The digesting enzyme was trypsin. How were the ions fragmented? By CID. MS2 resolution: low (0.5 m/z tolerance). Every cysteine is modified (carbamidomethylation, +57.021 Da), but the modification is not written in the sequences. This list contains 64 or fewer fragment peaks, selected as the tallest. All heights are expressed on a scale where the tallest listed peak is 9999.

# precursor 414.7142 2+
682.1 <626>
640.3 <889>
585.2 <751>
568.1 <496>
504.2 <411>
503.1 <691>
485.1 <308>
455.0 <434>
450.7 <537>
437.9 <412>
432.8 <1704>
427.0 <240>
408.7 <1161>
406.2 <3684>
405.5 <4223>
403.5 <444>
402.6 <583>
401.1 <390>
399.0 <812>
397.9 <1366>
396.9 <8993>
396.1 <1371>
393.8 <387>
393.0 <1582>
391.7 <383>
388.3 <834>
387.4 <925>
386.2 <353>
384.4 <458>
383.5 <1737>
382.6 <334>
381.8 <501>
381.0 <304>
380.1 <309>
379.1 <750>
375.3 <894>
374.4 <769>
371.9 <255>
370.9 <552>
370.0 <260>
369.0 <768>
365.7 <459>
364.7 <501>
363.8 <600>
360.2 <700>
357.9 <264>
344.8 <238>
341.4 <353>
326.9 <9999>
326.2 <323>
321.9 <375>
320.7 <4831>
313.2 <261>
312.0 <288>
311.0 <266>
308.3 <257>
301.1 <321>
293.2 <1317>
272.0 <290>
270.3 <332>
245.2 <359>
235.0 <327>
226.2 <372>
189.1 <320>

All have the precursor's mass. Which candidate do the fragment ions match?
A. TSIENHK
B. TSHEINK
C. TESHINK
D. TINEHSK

The answer is B. Matches among the b and y ions: 7 for A, 11 for B, 6 for C and 4 for D.

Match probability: 95%
Annotation: [(189.1, "b2"), (320.7, "y5++"), (326.2, "b3"), (405.5, "precursor-H2O++"), (455.0, "b4"), (503.1, "y4"), (568.1, "b5"), (640.3, "y5"), (682.1, "b6")]